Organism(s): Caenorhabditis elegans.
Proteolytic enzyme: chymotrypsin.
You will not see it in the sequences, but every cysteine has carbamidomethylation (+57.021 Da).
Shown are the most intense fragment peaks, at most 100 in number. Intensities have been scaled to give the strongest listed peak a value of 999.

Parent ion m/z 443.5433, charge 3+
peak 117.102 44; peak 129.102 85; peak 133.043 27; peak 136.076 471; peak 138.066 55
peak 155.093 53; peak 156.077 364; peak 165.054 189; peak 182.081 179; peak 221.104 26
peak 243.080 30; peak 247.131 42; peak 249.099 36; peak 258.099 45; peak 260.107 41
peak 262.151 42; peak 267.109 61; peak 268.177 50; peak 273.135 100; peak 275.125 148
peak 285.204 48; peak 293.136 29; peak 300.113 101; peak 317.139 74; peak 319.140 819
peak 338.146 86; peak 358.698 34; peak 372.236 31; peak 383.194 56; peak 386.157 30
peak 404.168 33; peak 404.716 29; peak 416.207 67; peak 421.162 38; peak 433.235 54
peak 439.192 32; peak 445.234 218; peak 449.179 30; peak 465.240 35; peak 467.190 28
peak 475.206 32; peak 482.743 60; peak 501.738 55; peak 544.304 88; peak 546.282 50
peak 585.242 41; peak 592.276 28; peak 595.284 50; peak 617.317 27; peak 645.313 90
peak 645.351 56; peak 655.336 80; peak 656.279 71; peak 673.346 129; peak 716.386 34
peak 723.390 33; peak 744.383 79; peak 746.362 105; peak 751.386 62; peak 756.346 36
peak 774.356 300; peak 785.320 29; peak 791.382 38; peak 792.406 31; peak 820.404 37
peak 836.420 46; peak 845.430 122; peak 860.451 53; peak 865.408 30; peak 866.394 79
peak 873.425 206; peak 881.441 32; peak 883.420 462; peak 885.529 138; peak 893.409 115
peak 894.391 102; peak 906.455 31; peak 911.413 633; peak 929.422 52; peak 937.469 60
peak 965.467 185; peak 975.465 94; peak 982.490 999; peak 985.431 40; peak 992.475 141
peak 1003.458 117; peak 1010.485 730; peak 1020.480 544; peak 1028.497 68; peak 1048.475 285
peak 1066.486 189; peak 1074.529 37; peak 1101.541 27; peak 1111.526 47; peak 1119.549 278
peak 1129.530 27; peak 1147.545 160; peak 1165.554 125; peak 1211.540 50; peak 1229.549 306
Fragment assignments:
  182.081 y(1) +Y
  319.140 y(2) +H
  585.242 y(4) +EH
  656.279 y(5) +A
  785.320 y(6) +E
  1229.549 y(9) +CRK
  260.107 b(2) +VC
  416.207 b(3) +R
  544.304 b(4) +K
  673.346 b(5) +E
  744.383 b(6) +A
  873.425 b(7) +E
  1010.485 b(8) +H
  1147.545 b(9) +H
  1211.540 y(9)-H2O
  655.336 b(5)-H2O
  992.475 b(8)-H2O
  1129.530 b(9)-H2O
  645.351 a(5)
  716.386 a(6)
  845.430 a(7)
  982.490 a(8)
  1119.549 a(9)
  338.146 int(AEH)
  386.157 int(EHH-H2O)
  404.168 int(EHH)
  445.234 int(CRK)
  467.190 int(EAEH)
  475.206 int(AEHH)
  133.043 immonium C(cam)
  136.076 immonium Y
Peptide: VCRKEAEHHY
Reliability: 99%
Cleavages seen: 9 of 9
Protein match: Peptidase M3A/M3B catalytic domain-containing protein (eelo-2, O62512)